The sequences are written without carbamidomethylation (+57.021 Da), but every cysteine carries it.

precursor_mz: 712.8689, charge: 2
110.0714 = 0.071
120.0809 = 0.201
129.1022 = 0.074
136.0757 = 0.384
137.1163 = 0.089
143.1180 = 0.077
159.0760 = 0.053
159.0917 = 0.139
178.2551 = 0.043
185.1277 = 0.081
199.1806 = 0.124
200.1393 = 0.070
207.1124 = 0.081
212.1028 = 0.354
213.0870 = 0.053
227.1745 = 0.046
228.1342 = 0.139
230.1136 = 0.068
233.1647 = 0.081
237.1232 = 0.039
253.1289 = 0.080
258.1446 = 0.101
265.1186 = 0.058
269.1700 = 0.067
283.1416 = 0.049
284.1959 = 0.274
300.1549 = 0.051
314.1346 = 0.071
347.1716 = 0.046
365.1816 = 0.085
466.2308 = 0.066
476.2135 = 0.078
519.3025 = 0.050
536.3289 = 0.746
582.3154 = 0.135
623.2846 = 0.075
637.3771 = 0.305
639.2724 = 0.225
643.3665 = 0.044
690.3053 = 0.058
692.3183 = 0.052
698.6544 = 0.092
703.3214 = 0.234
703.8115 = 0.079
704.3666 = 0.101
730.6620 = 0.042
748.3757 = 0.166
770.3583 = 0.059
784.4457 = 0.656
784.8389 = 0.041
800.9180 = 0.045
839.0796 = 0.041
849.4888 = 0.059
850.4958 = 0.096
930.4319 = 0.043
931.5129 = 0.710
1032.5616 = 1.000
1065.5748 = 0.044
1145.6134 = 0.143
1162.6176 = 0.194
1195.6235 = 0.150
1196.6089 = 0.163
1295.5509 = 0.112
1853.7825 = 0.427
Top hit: GTAYTFFTPGNLK(+8)
Match confidence: 99%
Alternative assignments: none
Modifications: a heavy SILAC label on K13
Elemental formula: C61[13C]6H97N13[15N]2O19
Monoisotopic mass: 1423.7227 Da
Precursor error: +0.4 ppm
Intensity explained: 55%
Bonds covered: 7 of 12
Protein's organism: Homo sapiens
Ion assignments: 120.0809 [immonium F]; 136.0757 [immonium Y]; 137.1163 [y1-H2O]; 159.0760 [b2]; 200.1393 [int. NL-CO]; 212.1028 [b3-H2O]; 228.1342 [int. NL]; 230.1136 [b3]; 237.1232 [int. YT-CO]; 265.1186 [int. YT]; 476.2135 [b5-H2O]; 519.3025 [y5-NH3]; 536.3289 [y5]; 623.2846 [b6-H2O]; 637.3771 [y6]; 770.3583 [b7-H2O]; 784.4457 [y7]; 931.5129 [y8]; 1032.5616 [y9]; 1195.6235 [y10]

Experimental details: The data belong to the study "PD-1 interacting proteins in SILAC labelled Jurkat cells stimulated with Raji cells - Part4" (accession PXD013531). The biological source of the sample is Homo sapiens. Experimental condition: strain: Jurkat T cells with heavy-labelled Raji B cells; material: PD-1-OST affinity-purified complexes from cell lysate; extract: Strep-Tactin affinity purification. The peptides come from proteins digested with trypsin. Acquisition instrument: Orbitrap Fusion Lumos. The software merged each recognised isotope cluster into one peak at charge 1.